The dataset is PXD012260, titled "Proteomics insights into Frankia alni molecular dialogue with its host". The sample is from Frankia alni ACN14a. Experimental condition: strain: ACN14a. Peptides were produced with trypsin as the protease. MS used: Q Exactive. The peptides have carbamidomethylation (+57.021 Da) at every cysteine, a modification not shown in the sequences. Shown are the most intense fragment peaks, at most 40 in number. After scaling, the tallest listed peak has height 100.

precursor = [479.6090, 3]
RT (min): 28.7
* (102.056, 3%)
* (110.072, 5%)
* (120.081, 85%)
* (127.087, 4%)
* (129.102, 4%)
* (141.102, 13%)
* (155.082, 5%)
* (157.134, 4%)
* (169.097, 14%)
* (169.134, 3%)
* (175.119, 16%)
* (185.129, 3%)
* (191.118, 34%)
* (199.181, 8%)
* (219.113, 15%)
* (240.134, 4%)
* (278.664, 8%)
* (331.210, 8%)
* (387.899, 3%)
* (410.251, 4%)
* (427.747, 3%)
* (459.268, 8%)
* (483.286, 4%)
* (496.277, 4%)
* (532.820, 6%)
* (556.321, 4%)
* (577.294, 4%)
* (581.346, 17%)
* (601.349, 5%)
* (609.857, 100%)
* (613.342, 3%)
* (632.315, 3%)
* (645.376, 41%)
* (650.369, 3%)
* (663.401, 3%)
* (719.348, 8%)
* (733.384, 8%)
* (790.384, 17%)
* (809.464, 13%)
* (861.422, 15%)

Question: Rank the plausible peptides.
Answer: FAGPVRPVGPGGAVR
Confidence in the match: confident, 99%

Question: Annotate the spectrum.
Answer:
m/z 609.857: y13²⁺
m/z 120.081: imm. F
m/z 645.376: y14²⁺
m/z 191.118: a2
m/z 581.346: y12²⁺
m/z 175.119: y1
m/z 219.113: b2
m/z 809.464: y9
m/z 459.268: y5
m/z 278.664: y6²⁺
m/z 532.820: y11²⁺
m/z 601.349: y13-NH3²⁺
m/z 155.082: internal GP
m/z 483.286: y10²⁺
m/z 127.087: internal GP-CO
m/z 410.251: internal GPVR
m/z 556.321: y6
m/z 613.342: y7
m/z 387.899: y12³⁺